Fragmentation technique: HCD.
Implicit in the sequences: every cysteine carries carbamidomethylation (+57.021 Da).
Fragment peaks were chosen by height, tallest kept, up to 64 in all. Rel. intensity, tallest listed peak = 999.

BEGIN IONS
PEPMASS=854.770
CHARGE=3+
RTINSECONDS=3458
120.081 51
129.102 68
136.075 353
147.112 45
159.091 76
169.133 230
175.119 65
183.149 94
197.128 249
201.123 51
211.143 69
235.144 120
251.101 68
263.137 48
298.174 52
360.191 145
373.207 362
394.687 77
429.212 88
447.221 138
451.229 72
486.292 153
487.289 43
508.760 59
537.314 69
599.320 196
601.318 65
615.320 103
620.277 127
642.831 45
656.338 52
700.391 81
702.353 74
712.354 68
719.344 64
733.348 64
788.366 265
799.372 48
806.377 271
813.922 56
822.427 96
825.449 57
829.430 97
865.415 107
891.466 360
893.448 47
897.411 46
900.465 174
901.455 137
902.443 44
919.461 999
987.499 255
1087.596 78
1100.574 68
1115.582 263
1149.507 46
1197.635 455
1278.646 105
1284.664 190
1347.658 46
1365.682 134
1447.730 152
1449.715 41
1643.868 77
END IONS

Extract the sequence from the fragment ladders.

The precursor at m/z 854.770 with charge 3+ has a neutral mass of 2561.288 Da.

The y series goes from the C-terminus, and its starting value is water plus a proton (19.018):
y1 147.112: +128.094 = K
y3 373.207: +226.095 = possibly E + P
y4 486.292: +113.085 = L/I
y5 601.318: +115.026 = D
y6 700.391: +99.073 = V
y7 829.430: +129.039 = E
y8 900.465: +71.035 = A
y9 987.499: +87.034 = S
y10 1100.574: +113.075 = L/I
y11 1197.635: +97.061 = P
y12 1284.664: +87.029 = S
y13 1447.730: +163.066 = Y
From the final y ion to the whole peptide (MH+): 1114.57 = a gap that this step does not resolve

Here is the b series, read from the N-terminus and starting from a proton (1.007):
b? 620.277: +619.270 = a gap that this step does not resolve
b? 719.344: +99.067 = V
b? 806.377: +87.033 = S
b? 919.461: +113.084 = L/I
b? 1115.582: +196.121 = possibly P + V
b? 1278.646: +163.064 = Y
b? 1365.682: +87.036 = S

These steps get as far as <619.270>VSL<196.121>YSPLSAEVDL<226.095>K, leaving the gaps open. Any L could be I.

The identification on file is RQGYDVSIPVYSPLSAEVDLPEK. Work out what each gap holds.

The gap of 619.270 is RQGYD, calculated 619.271.
The gap of 196.121 is PV, calculated 196.121.
The gap of 226.095 is PE, calculated 226.095.
Peptide mass: 2561.301 Da (calculated).

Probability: 99%
Peaks accounted for: 147.112: y1; 373.207: y3; 486.292: y4; 601.318: y5; 700.391: y6; 829.430: y7; 900.465: y8; 987.499: y9; 1100.574: y10; 1197.635: y11; 599.320: y11²⁺; 1284.664: y12; 642.831: y12²⁺; 1447.730: y13; 822.427: y15²⁺; 620.277: b5; 719.344: b6; 806.377: b7; 919.461: b8; 508.760: b9²⁺; 1115.582: b10; 1278.646: b11; 1365.682: b12; 129.102: y1-H2O; 813.922: y15-NH3²⁺; 788.366: b7-H2O; 394.687: b7-H2O²⁺; 901.455: b8-H2O; 902.443: b8-NH3; 451.229: b8-H2O²⁺; 1347.658: b12-H2O; 891.466: a8; 169.133: int PV-CO; 183.149: int IP-CO; 197.128: int PV; 201.123: int SI; 211.143: int IP; 235.144: int VY-CO; 251.101: int YS; 263.137: int VY; 298.174: int SIP; 360.191: int PVY; 447.221: int PVYS; 136.075: imm. Y